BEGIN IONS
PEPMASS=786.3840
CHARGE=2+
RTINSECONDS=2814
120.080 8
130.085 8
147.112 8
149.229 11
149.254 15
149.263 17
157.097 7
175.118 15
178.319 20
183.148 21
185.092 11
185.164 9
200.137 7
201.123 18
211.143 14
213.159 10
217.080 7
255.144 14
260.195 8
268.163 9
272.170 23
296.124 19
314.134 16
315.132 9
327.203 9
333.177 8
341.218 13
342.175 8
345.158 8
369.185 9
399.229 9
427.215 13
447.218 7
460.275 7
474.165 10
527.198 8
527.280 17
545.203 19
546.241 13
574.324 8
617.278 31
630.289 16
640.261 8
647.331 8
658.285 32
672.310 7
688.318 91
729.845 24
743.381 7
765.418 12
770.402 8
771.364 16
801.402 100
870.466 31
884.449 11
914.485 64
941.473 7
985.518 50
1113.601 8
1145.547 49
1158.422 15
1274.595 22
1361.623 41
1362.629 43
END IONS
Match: LPSEC(cam)AIIAAC(cam)NPR (confident)
Formula: C65H110N20O21S2
Calculated monoisotopic mass: 1570.7596 Da
Error: -3.9 ppm
Backbone bonds with an ion: 12 of 13
Observed mass: 1570.753 Da
Stretches of unproven order: C11-N12
Fragment matches:
- 175.118: y1
- 272.170: y2
- 546.241: y4
- 617.278: y5
- 688.318: y6
- 801.402: y7
- 914.485: y8
- 985.518: y9
- 1145.547: y10
- 1274.595: y11
- 1361.623: y12
- 729.845: y13^2
- 211.143: b2
- 427.215: b4
- 658.285: b6
- 771.364: b7
- 884.449: b8
- 255.144: y2-17
- 369.185: y3-17
- 672.310: y12-18^2
- 183.148: a2
- 630.289: a6
- 157.097: int. PS-28
- 185.092: int. PS
- 217.080: int. SE
- 296.124: int. PSE-18
- 314.134: int. PSE
- 345.158: int. C(cam)AI
- 474.165: int. PSEC(cam)
- 545.203: int. PSEC(cam)A
- 1362.629: y12 13C

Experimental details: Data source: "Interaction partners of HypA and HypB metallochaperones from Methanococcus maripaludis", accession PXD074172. In terms of species, the sample is from Methanococcus maripaludis. Sample conditions: material: Strep-Tactin affinity-purified protein complexes. The protease used was trypsin. The mass spectrometer was Orbitrap Fusion Lumos.